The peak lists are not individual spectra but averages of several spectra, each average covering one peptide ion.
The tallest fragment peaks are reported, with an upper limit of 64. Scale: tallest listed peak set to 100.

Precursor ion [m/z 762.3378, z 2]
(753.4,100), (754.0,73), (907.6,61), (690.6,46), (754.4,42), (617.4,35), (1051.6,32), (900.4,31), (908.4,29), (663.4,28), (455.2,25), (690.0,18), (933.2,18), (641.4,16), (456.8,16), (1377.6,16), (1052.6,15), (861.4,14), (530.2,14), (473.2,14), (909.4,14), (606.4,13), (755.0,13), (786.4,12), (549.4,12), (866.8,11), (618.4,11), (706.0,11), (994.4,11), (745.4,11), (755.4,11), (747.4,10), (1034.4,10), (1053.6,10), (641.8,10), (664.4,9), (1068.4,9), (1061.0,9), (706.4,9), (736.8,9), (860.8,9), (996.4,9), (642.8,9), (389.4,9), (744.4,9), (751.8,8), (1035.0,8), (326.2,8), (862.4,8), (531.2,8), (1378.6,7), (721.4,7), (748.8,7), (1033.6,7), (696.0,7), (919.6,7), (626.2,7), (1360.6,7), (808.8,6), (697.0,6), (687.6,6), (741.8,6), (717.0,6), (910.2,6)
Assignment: [Acetyl]-AETEGSPFGGC[Carbamidomethyl]LEK
Confidence: 99%
Theoretical neutral mass: 1522.6610 Da
Share of listed intensity explained: 52%
Cleavages seen: 10 of 13
Stretches of unproven order: T3-E4, P7-F8, L12-E13
Interpreted peaks:
389.4	y(3)+
549.4	y(4)+
606.4	y(5)+
663.4	y(6)+
907.6	y(8)+
994.4	y(9)+
1051.6	y(10)+
641.4	y(12)++
706.0	y(13)++
473.2	b(4)+
530.2	b(5)+
617.4	b(6)+
861.4	b(8)+
1377.6	b(13)+
1033.6	y(10)-H2O+
326.2	b(3)-H2O+
455.2	b(4)-H2O+
900.4	b(9)-H2O+
1360.6	b(13)-NH3+
753.4	prec-H2O++
618.4	b(6)+ iso1
664.4	y(6)+ iso1
862.4	b(8)+ iso1
908.4	y(8)+ iso1
1052.6	y(10)+ iso1
1378.6	b(13)+ iso1

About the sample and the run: The sample was taken from Danio rerio. Ions fragmented via CID. MS2 resolution: low (0.5 m/z tolerance).